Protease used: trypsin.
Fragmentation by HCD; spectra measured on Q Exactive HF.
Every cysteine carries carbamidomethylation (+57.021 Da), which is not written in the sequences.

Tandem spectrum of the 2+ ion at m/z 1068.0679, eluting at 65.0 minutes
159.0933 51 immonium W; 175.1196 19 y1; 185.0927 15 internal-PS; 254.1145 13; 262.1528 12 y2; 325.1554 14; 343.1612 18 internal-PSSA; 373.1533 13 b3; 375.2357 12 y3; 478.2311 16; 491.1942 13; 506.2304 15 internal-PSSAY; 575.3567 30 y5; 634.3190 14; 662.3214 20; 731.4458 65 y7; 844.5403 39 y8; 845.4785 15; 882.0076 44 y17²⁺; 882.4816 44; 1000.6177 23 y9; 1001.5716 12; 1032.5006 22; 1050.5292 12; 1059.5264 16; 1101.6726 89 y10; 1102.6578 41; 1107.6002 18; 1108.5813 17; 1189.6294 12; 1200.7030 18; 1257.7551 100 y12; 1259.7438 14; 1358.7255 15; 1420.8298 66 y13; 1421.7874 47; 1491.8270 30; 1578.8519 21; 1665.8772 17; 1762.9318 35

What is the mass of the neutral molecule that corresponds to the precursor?
Taking the proton mass 1.00728 off the m/z and then multiplying by 2 gives 2134.121 Da.

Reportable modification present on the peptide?
Yes, this peptide has formylation on K12.

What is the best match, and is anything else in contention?
EGWPSSAYGVTK[Formyl]IGVTVLSR
Conf.: 90%

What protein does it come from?
Carbonyl reductase [NADPH] 1 (CBR1, P16152), residues 187 to 206.

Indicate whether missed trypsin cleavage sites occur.
The peptide contains none.

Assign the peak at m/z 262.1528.
m/z 262.1528 is due to y2, that is, the last 2 residues (SR), charge 1+.

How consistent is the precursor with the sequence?
Using the theoretical m/z of 1068.0602, one obtains an error of +7.2 ppm.